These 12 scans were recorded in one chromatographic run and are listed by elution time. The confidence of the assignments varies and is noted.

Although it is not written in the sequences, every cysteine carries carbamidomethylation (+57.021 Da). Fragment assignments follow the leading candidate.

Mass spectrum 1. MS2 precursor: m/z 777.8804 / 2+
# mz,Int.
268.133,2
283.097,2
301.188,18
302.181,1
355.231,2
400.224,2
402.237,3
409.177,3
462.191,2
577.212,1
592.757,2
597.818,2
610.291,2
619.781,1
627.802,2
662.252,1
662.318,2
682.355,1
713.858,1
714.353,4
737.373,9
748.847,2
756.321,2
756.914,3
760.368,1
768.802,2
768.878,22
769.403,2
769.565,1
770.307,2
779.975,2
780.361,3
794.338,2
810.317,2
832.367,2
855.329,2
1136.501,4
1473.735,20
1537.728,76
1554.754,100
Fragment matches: y3 301.19, y4 402.24, y14²⁺ 713.86, b12²⁺ 627.80, b4-NH3 409.18, b9-H2O²⁺ 462.19, b11-NH3 1136.50, p-H2O²⁺ 768.88, p 1554.75
ID: QPAEM(+15.99)SGHSLVTPGK (0.60)
Neutral mass: 1553.746 Da

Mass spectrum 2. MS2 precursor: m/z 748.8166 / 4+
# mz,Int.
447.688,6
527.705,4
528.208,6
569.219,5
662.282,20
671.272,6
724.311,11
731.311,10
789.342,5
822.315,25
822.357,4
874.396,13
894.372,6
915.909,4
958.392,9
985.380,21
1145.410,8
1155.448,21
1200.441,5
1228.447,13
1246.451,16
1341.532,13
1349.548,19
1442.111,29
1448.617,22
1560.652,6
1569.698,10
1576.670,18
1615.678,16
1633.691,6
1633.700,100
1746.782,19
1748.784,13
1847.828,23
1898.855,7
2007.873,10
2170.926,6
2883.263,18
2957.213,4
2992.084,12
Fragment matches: y12 1349.55, y13 1448.62, y14 1576.67, y15 1633.70, y16 1746.78, y17 1847.83, y18 2007.87, y19 2170.93, y19³⁺ 724.31, b5 662.28, b6 822.32, b7 985.38, b8 1145.41, b9 1246.45, b13²⁺ 822.36, b16²⁺ 958.39, y15-CH4SO 1569.70, y15-H2O 1615.68, y17-NH3²⁺ 915.91, b9-H2O 1228.45, b10-H2O 1341.53, b10-H2O²⁺ 671.27
ID: RFNEDCYCTIGQVGNTQHM(+15.99)NEMSGK (0.50); else RFNEDCYCTIGQVGNTQHMNEM(+15.99)SGK (0.40)
From protein: Large ribosomal subunit protein uL2 (rplB, B2UMT7)
Taxon: Akkermansia muciniphila
Neutral mass: 2991.237 Da

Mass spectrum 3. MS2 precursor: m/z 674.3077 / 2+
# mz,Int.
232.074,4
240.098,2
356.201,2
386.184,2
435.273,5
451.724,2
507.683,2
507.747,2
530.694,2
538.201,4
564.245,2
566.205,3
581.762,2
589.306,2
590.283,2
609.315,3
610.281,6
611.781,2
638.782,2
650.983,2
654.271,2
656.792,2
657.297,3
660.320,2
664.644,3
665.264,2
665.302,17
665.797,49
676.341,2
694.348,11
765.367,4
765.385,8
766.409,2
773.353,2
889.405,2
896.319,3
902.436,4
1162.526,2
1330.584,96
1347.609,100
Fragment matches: y3 435.27, y6 694.35, y7 765.39, y8 902.44, y8²⁺ 451.72, y10 1162.53, y10²⁺ 581.76, y11²⁺ 610.28, b6 654.27, y5-H2O 589.31, y5-NH3 590.28, y6-H2O 676.34, b5-NH3 566.21, b9-NH3 896.32, p-H2O²⁺ 665.30, p-NH3²⁺ 665.80, p 1347.61
ID: QGMEHASGDLFR (0.99)
Elemental formula: C56H86N18O19S
Error: -2.1 ppm
Cleavages seen: 6 of 11
From protein: Prephenate dehydrogenase (Amuc_0337, B2UMX0)
Taxon: Akkermansia muciniphila
Neutral mass: 1346.601 Da

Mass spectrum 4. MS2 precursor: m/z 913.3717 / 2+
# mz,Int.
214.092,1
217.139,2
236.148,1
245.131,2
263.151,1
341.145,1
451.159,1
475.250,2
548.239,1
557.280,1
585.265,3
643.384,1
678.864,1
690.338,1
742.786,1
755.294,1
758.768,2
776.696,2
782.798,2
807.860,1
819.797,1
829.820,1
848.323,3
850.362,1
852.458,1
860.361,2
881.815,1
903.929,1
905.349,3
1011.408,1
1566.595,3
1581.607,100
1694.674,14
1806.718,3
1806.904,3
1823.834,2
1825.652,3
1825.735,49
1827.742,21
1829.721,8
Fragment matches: y8 1011.41, y12²⁺ 742.79, y13 1581.61, y14 1694.67, b2 245.13, b5 585.27, y13-NH3²⁺ 782.80, a2 217.14, p 1825.74, internal-PNE 341.15
ID: MLPNEDDDSCMTLER (0.90)
Elemental formula: C71H116N20O30S3
Error: -2.2 ppm
Cleavages seen: 5 of 14
From protein: Dihydrolipoyl dehydrogenase (Amuc_1689, B2UM63)
Taxon: Akkermansia muciniphila
Neutral mass: 1824.729 Da

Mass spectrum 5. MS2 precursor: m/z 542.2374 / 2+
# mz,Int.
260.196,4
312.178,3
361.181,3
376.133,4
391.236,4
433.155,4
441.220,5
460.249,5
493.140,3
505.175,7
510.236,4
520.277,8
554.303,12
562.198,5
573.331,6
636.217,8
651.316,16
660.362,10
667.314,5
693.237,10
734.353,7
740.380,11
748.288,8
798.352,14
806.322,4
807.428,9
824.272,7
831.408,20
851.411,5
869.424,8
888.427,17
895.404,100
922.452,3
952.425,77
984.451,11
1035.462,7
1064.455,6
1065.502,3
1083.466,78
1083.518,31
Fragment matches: y2 260.20, y3 391.24, y4 520.28, y5 651.32, y6 798.35, y7 895.40, y8 952.43, b4 433.16, b6 693.24, b7 824.27, y6-CH4SO 734.35, y7-CH4SO 831.41, y8-CH4SO 888.43, p-CH4SO²⁺ 510.24, p 1083.47, internal-PM(+15.99)M 376.13, internal-PM(+15.99)ME 505.18, internal-PM(+15.99)MEM 636.22
ID: MGPM(+15.99)MEMIK (0.90); else MGPMM(+15.99)EMIK (0.05)
Elemental formula: C44H78N10O13S4
Error: -2.8 ppm
Cleavages seen: 7 of 8
From protein: NIF system FeS cluster assembly NifU N-terminal domain-containing protein (Amuc_1902, B2UNK0)
Taxon: Akkermansia muciniphila
Neutral mass: 1082.460 Da

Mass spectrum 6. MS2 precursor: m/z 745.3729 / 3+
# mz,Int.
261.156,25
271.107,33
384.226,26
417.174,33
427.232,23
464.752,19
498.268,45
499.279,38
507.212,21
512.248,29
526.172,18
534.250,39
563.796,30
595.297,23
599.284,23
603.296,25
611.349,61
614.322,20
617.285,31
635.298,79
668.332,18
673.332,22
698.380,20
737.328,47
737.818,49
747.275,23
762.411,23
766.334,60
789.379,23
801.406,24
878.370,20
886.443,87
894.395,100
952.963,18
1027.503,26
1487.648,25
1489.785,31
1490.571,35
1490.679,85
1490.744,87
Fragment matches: y2 261.16, y5 534.25, y6 635.30, y7 766.33, y8 894.40, b4 427.23, b5 498.27, b6 611.35, b7 698.38, b11 1027.50, y6-H2O 617.29, y11-H2O²⁺ 595.30, y19-NH3²⁺ 952.96
ID: AQLNAISGTGNVTIQMTDASNK (0.90)
Elemental formula: C91H156N28O35S
Error: -1.8 ppm
Cleavages seen: 10 of 21
From protein: Outer membrane autotransporter barrel domain protein (Amuc_0687, B2UPY9)
Taxon: Akkermansia muciniphila
Neutral mass: 2233.097 Da

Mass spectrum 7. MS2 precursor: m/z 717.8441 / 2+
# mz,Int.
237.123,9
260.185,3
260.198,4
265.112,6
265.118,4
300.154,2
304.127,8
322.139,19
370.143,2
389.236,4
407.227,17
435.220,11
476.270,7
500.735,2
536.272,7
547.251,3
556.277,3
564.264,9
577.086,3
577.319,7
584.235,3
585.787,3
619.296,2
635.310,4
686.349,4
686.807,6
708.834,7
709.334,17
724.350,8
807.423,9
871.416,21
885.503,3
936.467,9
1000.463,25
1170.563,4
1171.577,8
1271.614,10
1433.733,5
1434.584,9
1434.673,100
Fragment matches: none
ID: unassigned
Neutral mass: 1433.674 Da

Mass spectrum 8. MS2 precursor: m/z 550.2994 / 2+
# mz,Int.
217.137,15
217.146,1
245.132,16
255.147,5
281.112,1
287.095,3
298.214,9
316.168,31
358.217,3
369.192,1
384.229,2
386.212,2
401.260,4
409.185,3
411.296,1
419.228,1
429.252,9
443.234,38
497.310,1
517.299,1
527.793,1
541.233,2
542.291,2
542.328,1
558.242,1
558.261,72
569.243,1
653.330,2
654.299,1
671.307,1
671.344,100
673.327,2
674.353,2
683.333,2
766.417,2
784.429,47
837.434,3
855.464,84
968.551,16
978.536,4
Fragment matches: none
ID: unassigned
Neutral mass: 1098.584 Da

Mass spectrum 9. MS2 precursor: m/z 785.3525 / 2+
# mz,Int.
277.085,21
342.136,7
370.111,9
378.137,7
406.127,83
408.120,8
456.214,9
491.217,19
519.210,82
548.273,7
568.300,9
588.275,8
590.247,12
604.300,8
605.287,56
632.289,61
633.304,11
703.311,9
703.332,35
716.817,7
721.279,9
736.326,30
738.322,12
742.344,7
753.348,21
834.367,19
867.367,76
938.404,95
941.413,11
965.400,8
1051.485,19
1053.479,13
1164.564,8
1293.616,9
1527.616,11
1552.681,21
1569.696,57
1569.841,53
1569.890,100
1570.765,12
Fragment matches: y5 548.27, y6 605.29, y7 736.33, y8 867.37, y9 938.40, y10 1051.49, y11 1164.56, y12 1293.62, b2 277.09, b3 406.13, b4 519.21, b5 632.29, b6 703.33, b7 834.37, b8 965.40, y13-NH3²⁺ 703.31, b5-CH4SO 568.30, a3 378.14, a4 491.22, a5 604.30, p-CH4SO²⁺ 753.35, p 1569.70
ID: M(+15.99)EELLAMMGDGTQK (0.99)
Elemental formula: C63H108N16O24S3
Error: +1.3 ppm
Cleavages seen: 8 of 13
From protein: Translation initiation factor IF-2 (infB, B2UQQ3)
Taxon: Akkermansia muciniphila
Neutral mass: 1568.690 Da

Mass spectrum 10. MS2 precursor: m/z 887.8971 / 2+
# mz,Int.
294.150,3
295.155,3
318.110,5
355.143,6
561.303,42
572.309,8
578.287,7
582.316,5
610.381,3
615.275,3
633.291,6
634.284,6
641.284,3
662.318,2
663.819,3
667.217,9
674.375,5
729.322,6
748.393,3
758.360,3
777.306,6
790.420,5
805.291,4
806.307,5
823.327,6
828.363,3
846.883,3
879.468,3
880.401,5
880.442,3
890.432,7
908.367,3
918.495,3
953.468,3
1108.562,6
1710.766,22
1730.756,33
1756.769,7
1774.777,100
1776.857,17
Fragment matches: y2 294.15, y5 561.30, y6 674.38, y10 1108.56, y12²⁺ 663.82, b3 318.11, b6 667.22, b8 823.33, b8-H2O 805.29, p 1774.78
ID: EMGMM(+15.99)AGVYDIPGIM(+15.99)K (0.85)
Elemental formula: C75H123N17O24S4
Error: -0.7 ppm
Cleavages seen: 7 of 15
From protein: Uncharacterized protein (Amuc_0513, B2UNY1)
Taxon: Akkermansia muciniphila
Neutral mass: 1773.780 Da

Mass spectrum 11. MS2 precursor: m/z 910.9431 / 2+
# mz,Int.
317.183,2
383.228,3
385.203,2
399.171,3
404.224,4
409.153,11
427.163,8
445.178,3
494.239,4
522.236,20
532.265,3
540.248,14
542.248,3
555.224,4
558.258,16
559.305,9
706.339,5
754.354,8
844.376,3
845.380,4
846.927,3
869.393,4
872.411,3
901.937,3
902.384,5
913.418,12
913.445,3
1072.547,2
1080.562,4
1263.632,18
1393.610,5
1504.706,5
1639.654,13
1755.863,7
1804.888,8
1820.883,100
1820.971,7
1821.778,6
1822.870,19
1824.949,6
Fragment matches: y5 559.31, y6 706.34, y7 869.39, y11 1263.63, b4 445.18, b5 558.26, b4-H2O 427.16, b5-H2O 540.25, p-H2O²⁺ 901.94, p 1820.88, internal-SLPS 385.20
ID: EPMSLPSPIYM(+15.99)PIDSK (0.90)
Elemental formula: C81H129N17O26S2
Error: -1.1 ppm
Cleavages seen: 5 of 15
From protein: Uncharacterized protein (Amuc_0174, B2ULX4)
Taxon: Akkermansia muciniphila
Neutral mass: 1819.872 Da

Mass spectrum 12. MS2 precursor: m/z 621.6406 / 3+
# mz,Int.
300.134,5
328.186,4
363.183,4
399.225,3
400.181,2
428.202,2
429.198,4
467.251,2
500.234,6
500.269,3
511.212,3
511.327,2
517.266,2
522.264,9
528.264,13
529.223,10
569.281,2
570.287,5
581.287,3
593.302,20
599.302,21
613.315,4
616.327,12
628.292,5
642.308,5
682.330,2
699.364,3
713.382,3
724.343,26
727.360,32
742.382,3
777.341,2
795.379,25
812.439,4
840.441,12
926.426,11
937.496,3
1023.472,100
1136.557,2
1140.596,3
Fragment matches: y4 522.26, y5 593.30, y6 724.34, y7 795.38, y8 926.43, y9 1023.47, y10 1136.56, b3 328.19, b4 399.23, b5 528.26, b6 599.30, b7 727.36, b8 840.44, b9 937.50, b6-H2O 581.29, a5 500.27, a7 699.36, internal-AEAQ 400.18, internal-VEAE 429.20
ID: VVEAEAQIPMAMAEAFR (0.99)
Elemental formula: C81H131N21O25S2
Error: -3.6 ppm
Cleavages seen: 11 of 16
From protein: Flotillin-like protein FloA (floA, B2UQ16)
Taxon: Akkermansia muciniphila
Neutral mass: 1861.900 Da

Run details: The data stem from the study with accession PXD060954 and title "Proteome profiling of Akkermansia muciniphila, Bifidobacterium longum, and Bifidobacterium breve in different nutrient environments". Source organism: Akkermansia muciniphila ATCC BAA-835. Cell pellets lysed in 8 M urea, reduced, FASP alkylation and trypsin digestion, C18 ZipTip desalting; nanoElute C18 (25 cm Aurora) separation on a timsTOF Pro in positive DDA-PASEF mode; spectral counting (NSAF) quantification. Sample conditions: strain: ATCC BAA-835; treatment: monoculture; medium: BHI base medium; material: cell pellet; time: 24 h. Proteolysis was carried out with trypsin. The data come from timsTOF Pro.